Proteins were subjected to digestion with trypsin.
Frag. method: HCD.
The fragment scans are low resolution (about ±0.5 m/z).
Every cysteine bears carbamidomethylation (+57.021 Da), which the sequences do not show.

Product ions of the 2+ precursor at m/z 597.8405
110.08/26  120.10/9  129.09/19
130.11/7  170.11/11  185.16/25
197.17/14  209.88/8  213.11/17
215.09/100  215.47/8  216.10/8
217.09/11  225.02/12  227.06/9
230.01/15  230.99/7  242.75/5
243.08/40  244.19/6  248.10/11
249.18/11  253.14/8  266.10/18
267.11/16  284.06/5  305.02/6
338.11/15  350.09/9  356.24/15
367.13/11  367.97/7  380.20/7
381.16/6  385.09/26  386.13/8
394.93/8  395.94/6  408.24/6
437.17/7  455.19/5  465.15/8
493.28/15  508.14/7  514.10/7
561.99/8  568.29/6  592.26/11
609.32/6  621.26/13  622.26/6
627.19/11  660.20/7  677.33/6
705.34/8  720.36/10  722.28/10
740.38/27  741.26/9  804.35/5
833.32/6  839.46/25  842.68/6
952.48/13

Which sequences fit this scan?
* EILVLLEHQT, probability 99%

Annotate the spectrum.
[(215.09, "a2"), (243.08, "b2"), (740.38, "y6"), (110.08, "immonium H"), (385.09, "y3"), (839.46, "y7"), (356.24, "b3"), (338.11, "b3-18"), (952.48, "y8"), (225.02, "b2-18"), (627.19, "y5"), (248.10, "y2"), (367.13, "y3-18"), (741.26, "y6 isotope"), (120.10, "y1"), (386.13, "y3 isotope"), (514.10, "y4"), (437.17, "b4-18"), (568.29, "b5"), (609.32, "y5-18"), (455.19, "b4")]

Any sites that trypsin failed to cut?
No missed sites.